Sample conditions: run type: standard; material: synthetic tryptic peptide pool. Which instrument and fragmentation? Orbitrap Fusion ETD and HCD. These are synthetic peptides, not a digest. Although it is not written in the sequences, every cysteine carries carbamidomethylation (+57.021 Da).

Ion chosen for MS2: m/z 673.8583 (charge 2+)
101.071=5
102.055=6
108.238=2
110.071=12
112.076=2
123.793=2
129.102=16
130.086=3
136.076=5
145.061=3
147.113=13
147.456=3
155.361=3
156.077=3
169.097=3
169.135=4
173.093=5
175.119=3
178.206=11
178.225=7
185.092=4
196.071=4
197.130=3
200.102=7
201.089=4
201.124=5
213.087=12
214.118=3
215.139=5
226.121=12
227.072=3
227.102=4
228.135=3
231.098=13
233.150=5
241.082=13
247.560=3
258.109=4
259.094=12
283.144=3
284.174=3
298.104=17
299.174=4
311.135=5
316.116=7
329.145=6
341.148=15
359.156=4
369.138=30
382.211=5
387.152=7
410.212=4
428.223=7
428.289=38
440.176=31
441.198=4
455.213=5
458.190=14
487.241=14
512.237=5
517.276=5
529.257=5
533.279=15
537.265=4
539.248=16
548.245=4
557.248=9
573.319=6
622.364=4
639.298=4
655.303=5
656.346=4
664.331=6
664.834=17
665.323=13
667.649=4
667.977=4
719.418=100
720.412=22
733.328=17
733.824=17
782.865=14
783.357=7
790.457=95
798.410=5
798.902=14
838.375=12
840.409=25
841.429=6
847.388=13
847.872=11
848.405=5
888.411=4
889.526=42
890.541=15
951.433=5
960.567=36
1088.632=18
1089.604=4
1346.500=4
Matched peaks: y1 +K at 147.113, y4 +PLA at 428.289, y6 +GH at 622.364, y7 +P at 719.418, y8 +A at 790.457, y9 +V at 889.526, y10 +A at 960.567, y12 +GA at 1088.632, b2 +EE at 259.094, b3 +G at 316.116, b4 +A at 387.152, b5 +A at 458.190, b6 +V at 557.248, y1-H2O at 129.102, y1-NH3 at 130.086, y2-NH3 at 201.124, b2-H2O at 241.082, b3-H2O at 298.104, b4-H2O at 369.138, b5-H2O at 440.176, b6-H2O at 539.248, a1 at 102.055, a2 at 231.098, a4 at 359.156, a6 at 529.257, AP internal at 169.097, GAA internal at 200.102, APG internal at 226.121, EGA internal at 258.109, GAAV internal at 299.174, EGAA internal at 329.145, PGHPLA internal at 573.319, Imm-H at 110.071, y7 M+1 at 720.412, y9 M+1 at 890.541
ID: EEGAAVAPGHPLAK, 99%
Mods: none
Chemical formula: C59H95N17O19
Calculated monoisotopic mass: 1345.6990 Da
Explained intensity: 60%
Specificity: one end was not made by the enzyme
Residues the ladder does not order: G9-H10, P11-A13